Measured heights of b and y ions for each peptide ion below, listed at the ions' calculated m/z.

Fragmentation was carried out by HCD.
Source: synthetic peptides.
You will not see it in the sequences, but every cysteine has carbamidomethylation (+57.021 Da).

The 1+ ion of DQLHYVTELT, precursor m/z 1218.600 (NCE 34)
    244.093  22 b2
    357.177  10 b3
    494.236  100 b4
    657.299  68 b5
    725.372  2 y6
    756.367  29 b6
    857.415  6 b7
    862.430  4 y7
    986.458  10 b8
    1099.542  4 b9

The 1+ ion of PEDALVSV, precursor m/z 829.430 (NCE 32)
    205.118  3 y2
    227.103  22 b2
    304.187  1 y3
    342.130  88 b3
    413.167  100 b4
    526.251  84 b5
    625.319  19 b6
    712.351  3 b7

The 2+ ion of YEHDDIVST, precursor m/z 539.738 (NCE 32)
    120.066  52 y1
    207.098  63 y2
    293.113  3 b2
    330.617  5 b5^2
    430.172  13 b3
    480.209  1 b8^2
    545.199  10 b4
    649.304  2 y6
    660.226  81 b5
    773.310  100 b6
    872.378  30 b7
    959.411  3 b8

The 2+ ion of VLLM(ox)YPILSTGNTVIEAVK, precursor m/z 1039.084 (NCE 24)
    147.113  4 y1
    213.160  8 b2
    246.181  2 y2
    317.218  7 y3
    326.244  9 b3
    446.261  4 y4
    473.279  30 b4
    559.345  7 y5
    636.343  48 b5
    658.413  2 y6
    721.417  6 y14^2
    733.395  4 b6
    802.948  13 y15^2
    846.479  11 b7
    873.504  2 y8
    876.466  9 y16^2
    930.525  8 y9
    933.008  11 y17^2
    959.563  16 b8
    1031.573  15 y10
    1046.595  4 b9
    1118.605  40 y11
    1231.689  20 y12
    1344.773  4 y13
    1419.755  2 b13
    1441.826  100 y14
    1604.889  20 y15
    1751.925  4 y16

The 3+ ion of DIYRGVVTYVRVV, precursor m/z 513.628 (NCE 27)
    118.086  5 y1
    217.155  2 y2
    229.118  12 b2
    236.666  2 y4^2
    303.156  2 b5^2
    318.197  10 y5^2
    352.690  8 b6^2
    368.721  13 y6^2
    373.256  15 y3
    402.224  5 b7^2
    418.255  2 y7^2
    452.748  12 b8^2
    472.324  73 y4
    548.283  2 b4
    574.351  3 y10^2
    605.304  8 b5
    635.388  77 y5
    655.883  100 y11^2
    661.864  4 b11^2
    704.373  74 b6
    711.399  3 b12^2
    736.435  89 y6
    803.441  41 b7
    835.504  12 y7
    904.489  13 b8
    1067.552  2 b9

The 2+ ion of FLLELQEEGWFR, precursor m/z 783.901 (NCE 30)
    175.119  11 y1
    261.160  100 b2
    322.187  18 y2
    374.244  23 b3
    503.286  29 b4
    508.267  4 y3
    532.762  3 y8^2
    565.288  33 y4
    653.825  2 y10^2
    694.331  28 y5
    823.373  55 y6
    951.432  76 y7
    1064.516  85 y8
    1193.559  74 y9
    1306.643  49 y10